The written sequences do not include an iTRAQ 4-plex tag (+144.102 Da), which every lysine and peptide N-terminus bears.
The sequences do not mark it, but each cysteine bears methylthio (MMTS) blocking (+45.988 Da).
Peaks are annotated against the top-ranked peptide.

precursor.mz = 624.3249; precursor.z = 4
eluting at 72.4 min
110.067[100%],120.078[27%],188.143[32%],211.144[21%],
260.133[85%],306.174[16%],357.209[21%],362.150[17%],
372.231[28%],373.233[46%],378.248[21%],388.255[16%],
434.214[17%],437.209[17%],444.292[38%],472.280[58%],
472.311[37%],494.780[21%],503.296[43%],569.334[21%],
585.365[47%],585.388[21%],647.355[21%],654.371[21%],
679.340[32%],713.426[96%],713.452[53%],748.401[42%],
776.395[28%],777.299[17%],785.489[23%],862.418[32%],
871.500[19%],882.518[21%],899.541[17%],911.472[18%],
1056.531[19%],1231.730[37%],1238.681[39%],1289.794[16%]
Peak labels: 211.144 internal-PL, 260.133 b1, 444.292 a3, 472.280 b3, 503.296 y4, 569.334 b10 2+, 585.365 b4, 654.371 b12 2+, 679.340 y12 2+, 713.426 y6, 748.401 b14 2+, 785.489 b6, 862.418 y7, 899.541 b8
Suggested sequence: DLVILSGGHTIGMGHCPLLTNR
Estimated confidence: near certain, 99%
Could also be: -
Modifications: only the fixed ones; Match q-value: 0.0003; Observed mass: 2493.270 Da; Order not shown by the fragments: L2-V3, L5-S6, H9-T10, I11-G12, M13-G14, P17-L18, L19-R22

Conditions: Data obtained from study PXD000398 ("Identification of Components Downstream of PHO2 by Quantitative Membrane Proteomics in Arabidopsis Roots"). Species sampled: Arabidopsis thaliana. Sample conditions: material: root; fraction: SCX fraction 48. The proteins were cleaved with trypsin. The instrument was TripleTOF 5600.